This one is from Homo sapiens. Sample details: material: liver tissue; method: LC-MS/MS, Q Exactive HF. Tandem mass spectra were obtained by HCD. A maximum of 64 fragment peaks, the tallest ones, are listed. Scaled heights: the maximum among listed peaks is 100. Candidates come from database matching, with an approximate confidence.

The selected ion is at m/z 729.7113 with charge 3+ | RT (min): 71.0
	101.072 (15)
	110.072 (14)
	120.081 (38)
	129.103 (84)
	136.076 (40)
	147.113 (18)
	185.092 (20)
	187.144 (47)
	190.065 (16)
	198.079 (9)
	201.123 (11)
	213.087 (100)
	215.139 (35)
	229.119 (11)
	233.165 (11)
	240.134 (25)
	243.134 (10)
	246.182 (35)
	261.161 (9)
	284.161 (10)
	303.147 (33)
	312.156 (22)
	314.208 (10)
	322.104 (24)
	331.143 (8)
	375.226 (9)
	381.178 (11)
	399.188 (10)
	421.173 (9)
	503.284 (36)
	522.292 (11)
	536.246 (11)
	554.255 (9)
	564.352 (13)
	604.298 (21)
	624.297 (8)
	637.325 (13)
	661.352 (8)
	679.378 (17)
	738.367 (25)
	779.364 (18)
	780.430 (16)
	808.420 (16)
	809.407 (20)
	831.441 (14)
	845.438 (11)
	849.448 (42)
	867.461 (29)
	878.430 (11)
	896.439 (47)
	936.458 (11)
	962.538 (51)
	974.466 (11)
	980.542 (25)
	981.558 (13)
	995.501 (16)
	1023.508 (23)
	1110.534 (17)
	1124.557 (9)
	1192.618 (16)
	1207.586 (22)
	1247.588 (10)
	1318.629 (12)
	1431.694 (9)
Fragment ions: immonium H at 110.07 | immonium F at 120.08 | int PD-CO at 185.09 | a2 at 187.14 | int SL at 201.12 | int PD at 213.09 | b2 at 215.14 | y2 at 246.18 | int PDV at 312.16 | b3 at 314.21 | y3 at 375.23 | int PDVS at 399.19 | y4 at 522.29 | b5 at 564.35 | y11²⁺ at 604.30 | y5 at 637.33 | b6 at 679.38 | y6 at 738.37 | b7 at 780.43 | y7 at 809.41 | b8-H2O at 849.45 | b8 at 867.46 | y8-H2O at 878.43 | y8 at 896.44 | b9-H2O at 962.54 | b9 at 980.54 | y9 at 995.50 | y10 at 1110.53 | b11 at 1192.62 | y11 at 1207.59
Sequences that fit:
1) TIVLHDTSLPDVSATDFEKV, firm, 99%
Calculated monoisotopic mass: 2186.1107 Da
Precursor error: +0.6 ppm
Bonds covered: 16 of 19
From protein: Ketohexokinase (KHK, P50053)
Position in protein: 109-128
Organism: Homo sapiens
Precursor neutral mass: 2186.112 Da